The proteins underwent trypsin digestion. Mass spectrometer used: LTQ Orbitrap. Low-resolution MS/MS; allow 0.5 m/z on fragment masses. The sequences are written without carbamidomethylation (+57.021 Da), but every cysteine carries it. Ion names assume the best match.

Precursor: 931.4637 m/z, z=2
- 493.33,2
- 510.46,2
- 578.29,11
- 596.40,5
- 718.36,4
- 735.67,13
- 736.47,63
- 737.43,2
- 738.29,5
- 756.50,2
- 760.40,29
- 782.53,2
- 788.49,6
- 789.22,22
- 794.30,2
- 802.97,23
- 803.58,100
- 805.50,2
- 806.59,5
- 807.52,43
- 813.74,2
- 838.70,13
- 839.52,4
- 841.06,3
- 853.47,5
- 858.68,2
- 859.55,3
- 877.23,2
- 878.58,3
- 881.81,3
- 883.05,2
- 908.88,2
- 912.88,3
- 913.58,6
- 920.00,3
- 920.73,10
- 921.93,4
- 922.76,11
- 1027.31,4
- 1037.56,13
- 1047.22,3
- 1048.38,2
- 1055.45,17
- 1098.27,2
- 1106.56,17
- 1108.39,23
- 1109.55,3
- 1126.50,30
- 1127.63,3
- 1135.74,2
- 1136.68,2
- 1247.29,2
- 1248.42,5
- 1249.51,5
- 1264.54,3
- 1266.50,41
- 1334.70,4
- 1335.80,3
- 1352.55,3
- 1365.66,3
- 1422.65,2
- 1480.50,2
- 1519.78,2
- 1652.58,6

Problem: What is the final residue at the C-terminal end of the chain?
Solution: Lysine, written K.

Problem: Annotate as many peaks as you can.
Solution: 510.46 is y5 | 736.47 is y7 | 807.52 is y8 | 920.73 is y9 | 1106.56 is y10 | 1266.50 is y11 | 1365.66 is y12 | 1422.65 is y13 | 1519.78 is y14 | 760.40 is y14^2+ | 853.47 is y16^2+ | 596.40 is b7 | 756.50 is b8 | 1055.45 is b10 | 1126.50 is b11 | 1352.55 is b13 | 1480.50 is b14 | 1652.58 is b16 | 493.33 is y5-NH3 | 718.36 is y7-H2O | 578.29 is b7-H2O | 738.29 is b8-H2O | 1037.56 is b10-H2O | 1108.39 is b11-H2O | 1334.70 is b13-H2O | 789.22 is y15^2+ or y8-H2O | 922.76 is prec-H2O^2+ | 737.43 is y7 isotope | 921.93 is y9 isotope | 1109.55 is b11-H2O isotope | 1127.63 is b11 isotope | 1335.80 is b13-H2O isotope

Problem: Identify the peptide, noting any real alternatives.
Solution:
1. VGEGPGVCWLAPEQTAGK[Label:13C(6)] [very high]